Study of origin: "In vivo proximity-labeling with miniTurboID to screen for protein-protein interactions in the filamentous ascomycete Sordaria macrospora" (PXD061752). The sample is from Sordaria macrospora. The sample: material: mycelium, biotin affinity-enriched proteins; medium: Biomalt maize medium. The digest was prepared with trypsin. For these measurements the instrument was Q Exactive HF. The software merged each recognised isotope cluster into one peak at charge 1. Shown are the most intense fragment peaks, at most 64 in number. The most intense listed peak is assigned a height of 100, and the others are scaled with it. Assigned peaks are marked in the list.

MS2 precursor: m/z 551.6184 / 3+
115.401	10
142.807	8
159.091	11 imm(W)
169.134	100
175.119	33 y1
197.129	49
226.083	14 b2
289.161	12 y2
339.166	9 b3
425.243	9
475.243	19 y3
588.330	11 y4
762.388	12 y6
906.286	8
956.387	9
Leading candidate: (pyro)-QNLPVIDQSSLWNR (confidence 99%)
Mods: cyclisation to pyroglutamate on the N-terminus; Elemental formula: C73H113N21O23; Theoretical neutral mass: 1651.8318 Da; Error: +0.9 ppm; Backbone bonds with an ion: 7 of 13; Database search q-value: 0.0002; Taxon: Sordaria macrospora; Neutral mass: 1651.833 Da; Residues the ladder does not order: Q1-N2, P4-Q8